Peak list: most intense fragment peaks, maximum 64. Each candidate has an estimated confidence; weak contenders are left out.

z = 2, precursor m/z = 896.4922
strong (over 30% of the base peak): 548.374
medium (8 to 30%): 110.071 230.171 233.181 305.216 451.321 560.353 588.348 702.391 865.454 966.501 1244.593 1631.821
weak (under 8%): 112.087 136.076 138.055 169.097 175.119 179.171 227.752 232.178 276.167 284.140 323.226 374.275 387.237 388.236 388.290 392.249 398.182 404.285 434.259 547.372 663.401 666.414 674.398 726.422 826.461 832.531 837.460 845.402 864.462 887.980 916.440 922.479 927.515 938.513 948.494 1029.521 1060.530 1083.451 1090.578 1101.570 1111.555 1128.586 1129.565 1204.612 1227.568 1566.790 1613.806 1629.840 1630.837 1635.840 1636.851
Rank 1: [TMTpro]-PWNYTYDPK[TMTpro]
ID confidence: highly likely, 90%
Share of listed intensity explained: 67% | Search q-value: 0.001 | Protein: Glycogenin-1 (GYG1, P46976) | Protein positions: 219-227 | Organism: Homo sapiens | Residues the ladder does not order: P1-W2
Matched peaks: 136.076 -> Imm-Y, 305.216 -> cleaved tag, 374.275 -> a1+, 451.321 -> y1+, 548.374 -> y2+, 560.353 -> a2+, 588.348 -> b2+, 663.401 -> y3+, 674.398 -> a3+, 702.391 -> b3+, 826.461 -> y4+, 837.460 -> a4+, 865.454 -> b4+, 927.515 -> y5+, 938.513 -> a5+, 948.494 -> b5-H2O+, 966.501 -> b5+, 1090.578 -> y6+, 1101.570 -> a6+, 1111.555 -> b6-H2O+, 1129.565 -> b6+, 1204.612 -> y7+, 1227.568 -> b7-NH3+, 1244.593 -> b7+

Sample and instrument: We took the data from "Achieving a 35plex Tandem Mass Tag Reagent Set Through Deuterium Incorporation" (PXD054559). The sample originates from Homo sapiens. Sample details: material: cells. The protease here was trypsin. Fragmented using HCD.